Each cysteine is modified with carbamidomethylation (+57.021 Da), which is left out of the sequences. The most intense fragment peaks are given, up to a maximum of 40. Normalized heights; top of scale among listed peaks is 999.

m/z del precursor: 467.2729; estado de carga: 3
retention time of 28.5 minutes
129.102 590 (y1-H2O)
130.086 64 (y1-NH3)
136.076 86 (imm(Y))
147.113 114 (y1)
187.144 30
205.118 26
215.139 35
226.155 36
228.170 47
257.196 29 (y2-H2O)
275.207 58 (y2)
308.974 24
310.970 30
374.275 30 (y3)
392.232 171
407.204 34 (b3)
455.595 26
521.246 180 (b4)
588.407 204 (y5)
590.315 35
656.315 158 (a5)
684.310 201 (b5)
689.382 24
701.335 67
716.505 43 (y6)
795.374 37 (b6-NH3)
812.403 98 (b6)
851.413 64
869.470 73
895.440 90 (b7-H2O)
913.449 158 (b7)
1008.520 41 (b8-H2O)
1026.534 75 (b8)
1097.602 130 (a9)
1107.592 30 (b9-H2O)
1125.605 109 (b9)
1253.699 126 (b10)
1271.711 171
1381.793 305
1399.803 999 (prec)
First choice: RSYNYKTIVKK
Chance of being right: 99%
Also possible: -
Modifications: none
Formula: C64H106N18O17
Matched intensity: 76%
Organism: Homo sapiens
Neutral mass: 1398.797 Da

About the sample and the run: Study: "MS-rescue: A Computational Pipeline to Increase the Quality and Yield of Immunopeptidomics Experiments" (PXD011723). Organism(s): Homo sapiens. Sample details: strain: Jurkat; material: cells; health: T-cell acute lymphoblastic leukemia; treatment: lysis with Triton X-100; dose: 0.113% (w/v); detergent concentration: high relative to critical micelle concentration; extract: HLA class I immunoprecipitation (W6/32); fraction: pooled odd fractions. Measurement was carried out with no protease digestion. MS used: Orbitrap Fusion Lumos.